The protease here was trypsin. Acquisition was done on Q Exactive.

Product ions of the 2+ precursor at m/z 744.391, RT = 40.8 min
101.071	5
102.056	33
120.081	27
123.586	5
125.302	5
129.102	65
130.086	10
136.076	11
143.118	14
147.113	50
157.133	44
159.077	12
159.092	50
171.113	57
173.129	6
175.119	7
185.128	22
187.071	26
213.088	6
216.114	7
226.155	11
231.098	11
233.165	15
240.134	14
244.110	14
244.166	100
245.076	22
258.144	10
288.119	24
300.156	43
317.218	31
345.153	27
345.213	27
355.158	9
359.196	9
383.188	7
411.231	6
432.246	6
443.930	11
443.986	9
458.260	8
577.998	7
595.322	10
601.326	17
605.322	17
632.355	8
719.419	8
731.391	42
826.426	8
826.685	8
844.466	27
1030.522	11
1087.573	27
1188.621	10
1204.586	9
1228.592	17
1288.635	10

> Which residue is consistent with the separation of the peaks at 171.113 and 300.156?
Gap of 129.043 observed, consistent with residue mass 129.043 for glutamate (E).

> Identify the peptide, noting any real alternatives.
  IGETGWIEKETPK (prob. 99%)

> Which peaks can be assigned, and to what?
244.166 = y2 | 129.102 = y1-H2O | 171.113 = b2 | 159.092 = imm(W) | 147.113 = y1 | 300.156 = b3 | 731.391 = y6 | 102.056 = imm(E) | 345.153 = internal-TGW | 345.213 = y3 | 1087.573 = y9 | 844.466 = y7 | 187.071 = internal-GE | 288.119 = internal-GET | 244.110 = internal-GW | 143.118 = a2 | 240.134 = internal-EK-H2O | 159.077 = internal-TG | 226.155 = y2-H2O | 231.098 = internal-ET | 130.086 = y1-NH3 | 1188.621 = y10 | 258.144 = internal-EK | 216.114 = internal-GW-CO | 383.188 = b4-H2O | 213.088 = internal-ET-H2O

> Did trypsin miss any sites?
1 missed: after K9.

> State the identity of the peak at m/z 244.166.
You are looking at y2 at m/z 244.166, which corresponds to the last 2 residues (PK), charge 1+.